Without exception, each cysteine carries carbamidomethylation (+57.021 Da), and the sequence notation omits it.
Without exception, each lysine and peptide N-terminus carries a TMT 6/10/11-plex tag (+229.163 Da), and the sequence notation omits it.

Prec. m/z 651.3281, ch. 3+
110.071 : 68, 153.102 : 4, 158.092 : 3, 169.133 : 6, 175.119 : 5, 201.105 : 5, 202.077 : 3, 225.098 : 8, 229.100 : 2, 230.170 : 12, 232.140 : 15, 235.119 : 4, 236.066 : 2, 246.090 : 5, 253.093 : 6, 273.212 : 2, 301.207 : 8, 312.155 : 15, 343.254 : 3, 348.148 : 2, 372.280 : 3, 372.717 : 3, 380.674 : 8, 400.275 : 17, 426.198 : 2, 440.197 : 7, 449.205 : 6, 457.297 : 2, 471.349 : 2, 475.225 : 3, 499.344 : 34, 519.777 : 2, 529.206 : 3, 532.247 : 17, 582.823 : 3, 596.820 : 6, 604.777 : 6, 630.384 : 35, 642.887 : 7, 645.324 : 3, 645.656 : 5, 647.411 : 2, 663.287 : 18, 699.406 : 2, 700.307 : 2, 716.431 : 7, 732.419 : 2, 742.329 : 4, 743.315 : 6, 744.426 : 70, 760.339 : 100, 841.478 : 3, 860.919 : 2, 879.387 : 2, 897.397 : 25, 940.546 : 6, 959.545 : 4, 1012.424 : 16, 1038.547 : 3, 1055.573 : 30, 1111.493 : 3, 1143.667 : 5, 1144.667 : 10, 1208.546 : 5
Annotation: 175.119 y1, 232.140 y2, 475.225 y5, 532.247 y6, 663.287 y7, 760.339 y8, 380.674 y8++, 897.397 y9, 449.205 y9++, 1012.424 y10, 1111.493 y11, 1208.546 y12, 604.777 y12++, 301.207 b1, 400.275 b2, 499.344 b3, 630.384 b4, 744.426 b5, 841.478 b6, 940.546 b7, 1055.573 b8, 596.820 b9++, 860.919 b15++, 158.092 y1-NH3, 742.329 y8-H2O, 743.315 y8-NH3, 879.387 y9-H2O, 440.197 y9-H2O++, 1038.547 b8-NH3, 273.212 a1, 372.280 a2, 471.349 a3, 716.431 a5, 645.324 p-H2O+++, 645.656 p-NH3+++, 201.105 internal PM-CO, 225.098 internal DH-CO, 229.100 internal PM, 235.119 internal HP, 246.090 internal MN, 253.093 internal DH, 312.155 internal PVD, 426.198 internal NPVD, 529.206 internal PMGGGE, 110.071 H immonium, 230.170 intact tag
Putative IDs:
1. AVVMNPVDHPMGGGEGR (very strong, 99%)
PTMs: only the fixed ones
Calculated mass: 1950.9607 Da
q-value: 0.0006
Observed mass: 1950.962 Da
Order not fixed by the main ion series: G13-E15

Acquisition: The sample analysed here came from Chryseobacterium sp. P567. Protease for the digest: trypsin. Which instrument and fragmentation? Orbitrap Exploris 480 and HCD.